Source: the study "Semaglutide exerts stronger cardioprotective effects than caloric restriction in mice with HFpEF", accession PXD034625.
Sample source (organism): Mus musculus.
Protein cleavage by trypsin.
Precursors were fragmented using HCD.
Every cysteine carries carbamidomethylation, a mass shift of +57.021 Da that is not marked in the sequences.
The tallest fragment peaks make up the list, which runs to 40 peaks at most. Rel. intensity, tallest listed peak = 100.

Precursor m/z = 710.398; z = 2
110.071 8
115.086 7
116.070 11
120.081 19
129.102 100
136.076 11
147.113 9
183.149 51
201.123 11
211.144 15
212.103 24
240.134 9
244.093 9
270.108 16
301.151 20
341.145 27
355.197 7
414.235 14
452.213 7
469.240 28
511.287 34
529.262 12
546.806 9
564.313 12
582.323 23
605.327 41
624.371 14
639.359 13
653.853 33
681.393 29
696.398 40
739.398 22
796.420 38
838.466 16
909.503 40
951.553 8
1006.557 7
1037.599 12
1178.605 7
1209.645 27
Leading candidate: LVDIKGDPIPNE[Dehydrated]K [0.35]
Ion assignments: 129.102 -> y1-H2O, 147.113 -> y1, 240.134 -> y2-H2O, 452.213 -> y4-NH3, 469.240 -> y4, 546.806 -> y10++, 564.313 -> y5-H2O, 582.323 -> y5, 653.853 -> y12++, 838.466 -> b8, 951.553 -> b9